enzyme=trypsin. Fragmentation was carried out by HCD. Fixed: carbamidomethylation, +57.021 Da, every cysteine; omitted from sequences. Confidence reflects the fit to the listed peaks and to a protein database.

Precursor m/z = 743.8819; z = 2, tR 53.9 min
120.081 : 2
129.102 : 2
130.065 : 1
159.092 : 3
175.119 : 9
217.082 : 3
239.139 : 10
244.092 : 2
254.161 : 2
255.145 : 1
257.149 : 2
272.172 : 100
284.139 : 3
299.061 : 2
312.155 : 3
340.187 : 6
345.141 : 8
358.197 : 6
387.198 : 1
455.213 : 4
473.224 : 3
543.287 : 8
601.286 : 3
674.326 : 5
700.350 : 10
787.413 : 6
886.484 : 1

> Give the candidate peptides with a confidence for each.
1. (ac)-TITDQVLMGVDPR, probability 99%

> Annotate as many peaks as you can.
175.119: y1, 217.082: int. TD, 239.139: b2-18, 244.092: int. DQ, 254.161: y2-18, 255.145: y2-17, 257.149: b2, 272.172: y2, 312.155: int. VDP, 340.187: b3-18, 345.141: int. TDQ, 358.197: b3, 387.198: y3, 455.213: b4-18, 473.224: b4, 543.287: y5, 601.286: b5, 674.326: y6, 700.350: b6, 787.413: y7, 886.484: y8

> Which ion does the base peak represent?
That peak, m/z 272.172, is y2: the last 2 residues (PR), charge 1+.

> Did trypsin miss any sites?
There are none.